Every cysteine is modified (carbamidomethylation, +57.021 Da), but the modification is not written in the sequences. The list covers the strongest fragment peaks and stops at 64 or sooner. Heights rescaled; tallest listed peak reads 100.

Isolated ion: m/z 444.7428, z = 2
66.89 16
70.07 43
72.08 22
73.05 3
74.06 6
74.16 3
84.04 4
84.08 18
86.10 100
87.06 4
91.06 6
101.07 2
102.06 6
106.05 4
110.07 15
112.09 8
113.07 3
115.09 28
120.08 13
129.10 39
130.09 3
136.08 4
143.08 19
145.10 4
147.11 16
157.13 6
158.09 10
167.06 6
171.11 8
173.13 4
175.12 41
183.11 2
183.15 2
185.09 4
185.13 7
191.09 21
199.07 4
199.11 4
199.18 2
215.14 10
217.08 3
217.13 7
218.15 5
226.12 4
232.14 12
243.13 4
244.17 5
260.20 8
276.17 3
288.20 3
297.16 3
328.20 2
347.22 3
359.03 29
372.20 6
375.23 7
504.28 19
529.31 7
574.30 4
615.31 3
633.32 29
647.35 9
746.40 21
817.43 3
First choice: AALEESIR
ID confidence: 0.99
Alternatives: none
Modified residues: none; Molecular formula: C37H65N11O14; Theoretical neutral mass: 887.4712 Da; Matched intensity: 41%; Cleavages seen: 6 of 7; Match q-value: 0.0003; Protein match: Histidinol dehydrogenase (hisD, A0ABY3Z8B6); Neutral mass: 887.471 Da; Residues whose order the peaks leave open: none
Peaks accounted for: {"y1": 175.12, "y2": 288.20, "y3": 375.23, "y4": 504.28, "y5": 633.32, "y6": 746.40, "b2": 143.08, "y1-NH3": 158.09, "y5-H2O": 615.31, "a2": 115.09, "immonium E-H2O": 84.04, "immonium L/I": 86.10, "immonium E": 102.06, "immonium R-NH3": 112.09}

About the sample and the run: Origin (species): Streptomyces rimosus subsp. rimosus. Glass-bead lysis in ammonium bicarbonate, trifluoroethanol, DTT/iodoacetamide, trypsin digestion, SepPak cleanup; nanoLC C18 67 min gradient on Q Exactive Plus, data-dependent top 10 HCD; MaxQuant label-free quantification. Cleavage enzyme: trypsin. Charge deconvolution was applied to those fragments whose charge was readable.